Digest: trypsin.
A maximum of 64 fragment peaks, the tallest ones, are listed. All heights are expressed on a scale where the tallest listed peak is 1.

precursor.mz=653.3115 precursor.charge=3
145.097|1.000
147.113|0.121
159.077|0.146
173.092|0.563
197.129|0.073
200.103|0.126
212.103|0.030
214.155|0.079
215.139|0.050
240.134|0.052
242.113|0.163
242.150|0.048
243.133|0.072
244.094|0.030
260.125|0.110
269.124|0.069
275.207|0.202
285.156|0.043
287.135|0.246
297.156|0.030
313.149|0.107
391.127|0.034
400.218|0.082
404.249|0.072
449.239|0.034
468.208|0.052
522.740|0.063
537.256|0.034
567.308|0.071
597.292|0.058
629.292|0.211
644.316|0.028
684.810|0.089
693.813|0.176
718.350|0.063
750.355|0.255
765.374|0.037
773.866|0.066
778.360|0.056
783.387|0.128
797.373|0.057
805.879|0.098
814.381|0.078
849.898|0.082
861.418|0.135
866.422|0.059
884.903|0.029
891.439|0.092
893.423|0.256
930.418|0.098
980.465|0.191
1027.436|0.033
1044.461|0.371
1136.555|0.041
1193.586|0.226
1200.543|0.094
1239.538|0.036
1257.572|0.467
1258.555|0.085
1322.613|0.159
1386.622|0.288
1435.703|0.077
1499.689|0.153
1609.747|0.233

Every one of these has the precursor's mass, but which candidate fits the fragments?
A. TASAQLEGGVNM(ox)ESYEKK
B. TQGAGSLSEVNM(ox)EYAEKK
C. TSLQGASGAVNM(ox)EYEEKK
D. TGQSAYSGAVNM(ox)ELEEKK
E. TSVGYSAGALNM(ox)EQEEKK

A fits best. Matched b and y ions stand at 20 for A, 4 for B, 3 for C, 5 for D and 3 for E.

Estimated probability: 0.99
Peak assignments: a2 (145.097); y1 (147.113); AS internal (159.077); b2 (173.092); AQ internal (200.103); QL-CO internal (214.155); LE-CO internal (215.139); b3-H2O (242.113); QL internal (242.150); LE internal (243.133); EGG internal (244.094); b3 (260.125); SAQ-H2O internal (269.124); y2 (275.207); SAQ internal (287.135); b4-H2O (313.149); NM(ox)E internal (391.127); SAQL internal (400.218); y3 (404.249); y8^2 (522.740); y4 (567.308); y11-CH4SO^2 (597.292); y11^2 (629.292); y12-H2O^2 (684.810); y12^2 (693.813); y13-CH4SO^2 (718.350); y13^2 (750.355); y6-H2O (765.374); y6 (783.387); b9-H2O (797.373); y14-NH3^2 (805.879); y14^2 (814.381); y15^2 (849.898); y16-CH4SO^2 (861.418); y7-CH4SO (866.422); y16-NH3^2 (884.903); y16^2 (893.423); y7 (930.418); y8-CH4SO (980.465); y8-NH3 (1027.436); y8 (1044.461); y10-CH4SO (1136.555); y10 (1200.543); y11 (1257.572); y12-CH4SO (1322.613); y12 (1386.622); y13-CH4SO (1435.703); y13 (1499.689); y14-H2O (1609.747)